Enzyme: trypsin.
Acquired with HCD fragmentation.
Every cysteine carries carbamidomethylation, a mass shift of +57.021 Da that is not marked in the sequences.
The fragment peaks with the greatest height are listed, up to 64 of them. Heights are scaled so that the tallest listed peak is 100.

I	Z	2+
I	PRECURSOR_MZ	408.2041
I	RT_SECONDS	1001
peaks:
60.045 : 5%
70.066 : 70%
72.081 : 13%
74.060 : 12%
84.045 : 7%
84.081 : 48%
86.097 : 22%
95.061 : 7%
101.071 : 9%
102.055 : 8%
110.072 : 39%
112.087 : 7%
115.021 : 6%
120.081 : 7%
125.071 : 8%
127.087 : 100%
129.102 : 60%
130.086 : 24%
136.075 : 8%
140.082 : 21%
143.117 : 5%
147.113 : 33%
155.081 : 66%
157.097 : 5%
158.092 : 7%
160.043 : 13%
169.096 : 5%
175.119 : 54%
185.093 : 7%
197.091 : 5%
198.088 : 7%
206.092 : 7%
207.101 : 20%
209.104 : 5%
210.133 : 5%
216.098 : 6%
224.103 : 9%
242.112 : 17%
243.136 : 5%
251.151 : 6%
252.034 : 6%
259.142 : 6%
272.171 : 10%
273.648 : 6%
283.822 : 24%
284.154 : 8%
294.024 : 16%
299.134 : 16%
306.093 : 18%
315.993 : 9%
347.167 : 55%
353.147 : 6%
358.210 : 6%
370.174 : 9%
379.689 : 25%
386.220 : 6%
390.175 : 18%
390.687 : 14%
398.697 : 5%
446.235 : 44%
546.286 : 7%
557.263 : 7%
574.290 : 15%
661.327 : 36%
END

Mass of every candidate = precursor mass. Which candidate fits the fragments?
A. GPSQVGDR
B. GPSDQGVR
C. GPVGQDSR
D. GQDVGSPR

GPSQVGDR, labeled A.

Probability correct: 0.99
Annotation:
* 127.087 = a2
* 70.066 = imm P
* 155.081 = b2
* 129.102 = VG-CO internal
* 347.167 = y3
* 175.119 = y1
* 446.235 = y4
* 661.327 = y6
* 379.689 = y7 2+
* 242.112 = b3
* 574.290 = y5
* 72.081 = imm V
* 370.174 = b4
* 101.071 = imm Q
* 224.103 = b3-H2O
* 557.263 = y5-NH3
* 158.092 = y1-NH3
* 185.093 = PS internal
* 112.087 = imm R-NH3
* 198.088 = SQ-H2O internal
* 84.045 = imm Q-NH3
* 216.098 = SQ internal
* 353.147 = b4-NH3
* 157.097 = VG internal
* 60.045 = imm S